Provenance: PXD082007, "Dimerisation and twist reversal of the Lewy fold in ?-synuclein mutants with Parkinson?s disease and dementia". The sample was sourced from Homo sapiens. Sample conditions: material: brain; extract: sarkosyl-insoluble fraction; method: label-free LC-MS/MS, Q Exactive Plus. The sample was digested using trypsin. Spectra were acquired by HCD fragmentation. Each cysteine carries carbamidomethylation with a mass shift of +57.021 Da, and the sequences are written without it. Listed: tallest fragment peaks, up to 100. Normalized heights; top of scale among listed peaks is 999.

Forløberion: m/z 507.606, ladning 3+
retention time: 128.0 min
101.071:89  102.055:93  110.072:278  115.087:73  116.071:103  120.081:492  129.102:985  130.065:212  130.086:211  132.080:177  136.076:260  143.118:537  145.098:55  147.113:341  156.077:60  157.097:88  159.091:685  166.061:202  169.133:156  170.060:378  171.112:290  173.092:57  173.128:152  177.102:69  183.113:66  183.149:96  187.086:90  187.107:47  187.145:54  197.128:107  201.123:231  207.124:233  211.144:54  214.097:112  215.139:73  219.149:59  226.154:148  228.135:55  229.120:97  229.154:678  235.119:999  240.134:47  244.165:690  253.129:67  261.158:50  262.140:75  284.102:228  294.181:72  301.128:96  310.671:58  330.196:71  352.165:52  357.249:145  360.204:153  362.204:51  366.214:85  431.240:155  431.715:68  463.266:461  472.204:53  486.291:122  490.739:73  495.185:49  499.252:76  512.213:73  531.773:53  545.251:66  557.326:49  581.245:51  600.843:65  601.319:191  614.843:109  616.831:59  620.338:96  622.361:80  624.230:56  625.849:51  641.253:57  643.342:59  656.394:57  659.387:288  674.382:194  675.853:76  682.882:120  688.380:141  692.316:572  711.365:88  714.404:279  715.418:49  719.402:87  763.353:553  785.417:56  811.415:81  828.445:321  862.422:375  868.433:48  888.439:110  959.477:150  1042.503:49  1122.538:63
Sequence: VAFRCLDPVPHPI
Confidence: 99%
Formula: C70H109N19O17S; Monoisotopic mass: 1519.7970 Da; Share of listed intensity explained: 25%; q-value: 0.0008; Source protein: Contactin-associated protein 1 (CNTNAP1, P78357); Location: 351-363; Species: Homo sapiens; Precursor neutral mass: 1519.796 Da; Termini: one end was not made by the enzyme; Order taken from the database: F3-D7, P12-I13
Matched peaks: 229.154 [y2] | 143.118 [a2] | 120.081 [imm F] | 463.266 [y4] | 862.422 [b7] | 171.112 [b2] | 659.387 [y6] | 110.072 [imm H] | 431.240 [int(PVPH)] | 959.477 [b8] | 711.365 [y12++] | 366.214 [y3] | 675.853 [y11++] | 294.181 [int(PVP)] | 330.196 [y6++] | 431.715 [b7++] | 545.251 [int(RCLD)] | 211.144 [y2-H2O]